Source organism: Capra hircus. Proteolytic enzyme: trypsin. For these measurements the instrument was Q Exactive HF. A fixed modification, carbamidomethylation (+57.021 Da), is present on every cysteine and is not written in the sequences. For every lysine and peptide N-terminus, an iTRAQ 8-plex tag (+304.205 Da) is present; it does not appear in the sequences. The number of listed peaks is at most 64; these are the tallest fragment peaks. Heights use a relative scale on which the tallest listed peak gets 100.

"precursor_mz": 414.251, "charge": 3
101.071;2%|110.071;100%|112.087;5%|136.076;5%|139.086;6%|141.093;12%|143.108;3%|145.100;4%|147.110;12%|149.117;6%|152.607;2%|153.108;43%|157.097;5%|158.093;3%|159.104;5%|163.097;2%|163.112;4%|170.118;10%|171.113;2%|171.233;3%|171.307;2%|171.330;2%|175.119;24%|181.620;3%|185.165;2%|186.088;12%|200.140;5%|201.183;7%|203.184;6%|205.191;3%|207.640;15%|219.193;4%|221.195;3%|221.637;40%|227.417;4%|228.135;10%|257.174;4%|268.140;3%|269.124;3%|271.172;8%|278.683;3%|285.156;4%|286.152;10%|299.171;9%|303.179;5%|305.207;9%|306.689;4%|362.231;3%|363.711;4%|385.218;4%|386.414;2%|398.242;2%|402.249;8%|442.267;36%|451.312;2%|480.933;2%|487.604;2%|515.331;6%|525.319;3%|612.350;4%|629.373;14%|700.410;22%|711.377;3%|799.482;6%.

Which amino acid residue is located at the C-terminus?
The residue is arginine (R).

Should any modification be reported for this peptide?
None.

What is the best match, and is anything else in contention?
HVANIVQR (99%)

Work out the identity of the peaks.
175.119 y1 | 303.179 y2 | 402.249 y3 | 515.331 y4 | 629.373 y5 | 700.410 y6 | 799.482 y7 | 442.267 b1 | 221.637 b1 2+ | 271.172 b2 2+ | 306.689 b3 2+ | 363.711 b4 2+ | 158.093 y1-NH3 | 286.152 y2-NH3 | 385.218 y3-NH3 | 612.350 y5-NH3 | 171.113 int(VA) | 186.088 int(AN) | 200.140 int(NI-CO) | 228.135 int(NI) | 285.156 int(VAN) | 299.171 int(ANI) | 398.242 int(VANI) | 101.071 imm(Q) | 110.071 imm(H) | 112.087 imm(R-NH3)

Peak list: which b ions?
b1, b2, b3 and b4.

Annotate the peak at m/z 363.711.
m/z 363.711 is assigned as b4 2+, that is, the first 4 residues (HVAN), charge 2+.

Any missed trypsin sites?
It has none.